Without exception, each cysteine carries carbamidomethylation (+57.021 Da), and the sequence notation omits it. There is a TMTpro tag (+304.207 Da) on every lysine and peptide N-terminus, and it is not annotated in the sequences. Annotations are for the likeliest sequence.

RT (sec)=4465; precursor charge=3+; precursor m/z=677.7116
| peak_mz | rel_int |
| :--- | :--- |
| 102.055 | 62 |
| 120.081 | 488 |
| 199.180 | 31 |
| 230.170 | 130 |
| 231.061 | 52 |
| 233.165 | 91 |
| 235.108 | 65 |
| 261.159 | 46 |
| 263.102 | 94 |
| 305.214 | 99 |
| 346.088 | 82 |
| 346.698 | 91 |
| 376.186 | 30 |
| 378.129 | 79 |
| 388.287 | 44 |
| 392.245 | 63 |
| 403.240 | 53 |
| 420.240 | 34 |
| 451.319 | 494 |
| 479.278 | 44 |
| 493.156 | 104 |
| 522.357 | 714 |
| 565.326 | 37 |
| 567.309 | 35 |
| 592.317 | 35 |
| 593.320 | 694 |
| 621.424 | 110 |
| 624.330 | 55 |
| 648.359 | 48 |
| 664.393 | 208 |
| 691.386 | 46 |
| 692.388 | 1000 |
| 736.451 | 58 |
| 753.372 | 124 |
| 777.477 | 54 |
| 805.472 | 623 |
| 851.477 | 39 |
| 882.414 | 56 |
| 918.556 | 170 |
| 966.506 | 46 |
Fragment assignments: 120.081 Imm-F; 231.061 internal-DD; 233.165 internal-LF-28; 235.108 internal-FD-28; 261.159 internal-LF; 263.102 internal-FD; 305.214 tag ion; 346.088 internal-DDD; 376.186 internal-LFD; 378.129 internal-FDD; 392.245 b1; 451.319 y1; 479.278 b2; 493.156 internal-FDDD; 522.357 y2; 565.326 a3; 593.320 b3; 621.424 y3; 664.393 a4; 692.388 b4; 736.451 y4; 777.477 a5; 805.472 b5; 851.477 y5; 918.556 b6; 966.506 y6
Call: SSNVLLFDDDVAK
Est. probability: 99%
Formula: C78[13C]14H149N17[15N]4O29; Calculated monoisotopic mass: 2030.1181 Da; Precursor error: -2.5 ppm; Explained intensity: 87%; Backbone bonds with an ion: 12 of 12; Order taken from the database: none

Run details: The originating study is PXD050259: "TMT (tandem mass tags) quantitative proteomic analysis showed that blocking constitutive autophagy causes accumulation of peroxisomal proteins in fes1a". Source organism: Arabidopsis thaliana. Cleaved with trypsin. Tandem mass spectra were obtained on Q Exactive HF by means of HCD fragmentation.